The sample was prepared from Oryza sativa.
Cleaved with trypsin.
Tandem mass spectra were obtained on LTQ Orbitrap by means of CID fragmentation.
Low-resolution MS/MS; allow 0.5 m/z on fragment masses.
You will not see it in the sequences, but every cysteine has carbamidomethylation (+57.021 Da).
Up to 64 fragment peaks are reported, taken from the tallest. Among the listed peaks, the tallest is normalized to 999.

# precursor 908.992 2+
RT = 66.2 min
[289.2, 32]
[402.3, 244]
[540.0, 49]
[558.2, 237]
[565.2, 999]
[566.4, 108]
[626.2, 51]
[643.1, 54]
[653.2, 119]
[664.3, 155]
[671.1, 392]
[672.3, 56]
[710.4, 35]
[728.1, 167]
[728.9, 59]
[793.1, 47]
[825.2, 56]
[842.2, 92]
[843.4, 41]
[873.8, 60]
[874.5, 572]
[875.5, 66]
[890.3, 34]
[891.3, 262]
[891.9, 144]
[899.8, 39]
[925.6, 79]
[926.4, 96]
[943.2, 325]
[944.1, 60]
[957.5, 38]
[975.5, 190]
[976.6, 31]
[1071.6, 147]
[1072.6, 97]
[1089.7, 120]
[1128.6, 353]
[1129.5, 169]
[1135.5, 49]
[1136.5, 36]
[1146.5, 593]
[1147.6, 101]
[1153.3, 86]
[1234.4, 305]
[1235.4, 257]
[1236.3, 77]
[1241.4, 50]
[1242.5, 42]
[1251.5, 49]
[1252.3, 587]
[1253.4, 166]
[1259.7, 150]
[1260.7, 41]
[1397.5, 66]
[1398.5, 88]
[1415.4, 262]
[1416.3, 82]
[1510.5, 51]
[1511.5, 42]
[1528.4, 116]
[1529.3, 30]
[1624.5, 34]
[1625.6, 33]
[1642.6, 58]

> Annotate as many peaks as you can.
| m/z | ion |
|---|---|
| 289.2 | y2 |
| 402.3 | y3 |
| 565.2 | y4 |
| 664.3 | y5 |
| 874.5 | y7 |
| 975.5 | y8 |
| 1089.7 | y9 |
| 1146.5 | y10 |
| 1259.7 | y11 |
| 558.2 | b5 |
| 671.1 | b6 |
| 728.1 | b7 |
| 842.2 | b8 |
| 943.2 | b9 |
| 1153.3 | b11 |
| 1252.3 | b12 |
| 957.5 | y8-H2O |
| 1071.6 | y9-H2O |
| 540.0 | b5-H2O |
| 653.2 | b6-H2O |
| 710.4 | b7-H2O |
| 825.2 | b8-NH3 |
| 926.4 | b9-NH3 |
| 1135.5 | b11-H2O |
| 1234.4 | b12-H2O |
| 1397.5 | b13-H2O |
| 1398.5 | b13-NH3 |
| 1510.5 | b14-H2O |
| 566.4 | y4 iso1 |
| 672.3 | b6 iso1 |
| 728.9 | b7 iso1 |
| 843.4 | b8 iso1 |
| 875.5 | y7 iso1 |
| 944.1 | b9 iso1 |
| 976.6 | y8 iso1 |
| 1072.6 | y9-H2O iso1 |
| 1147.6 | y10 iso1 |
| 1235.4 | b12-H2O iso1 |
| 1253.4 | b12 iso1 |
| 1260.7 | y11 iso1 |
| 1511.5 | b14-H2O iso1 |

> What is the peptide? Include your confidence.
DVTELIGNTPLVYLNR
P(correct): 99%
Next best: none in contention

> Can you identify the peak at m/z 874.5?
The peak at m/z 874.5 is y7: the last 7 residues (PLVYLNR), charge 1+.

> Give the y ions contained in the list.
y2, y3, y4, y5, y7, y8, y9, y10 and y11.

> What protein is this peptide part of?
Cysteine synthase (RCS1, Q9XEA6), residues 8 to 23; number of other genes with the same peptide: 3.

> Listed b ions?
b5, b6, b7, b8, b9, b11 and b12.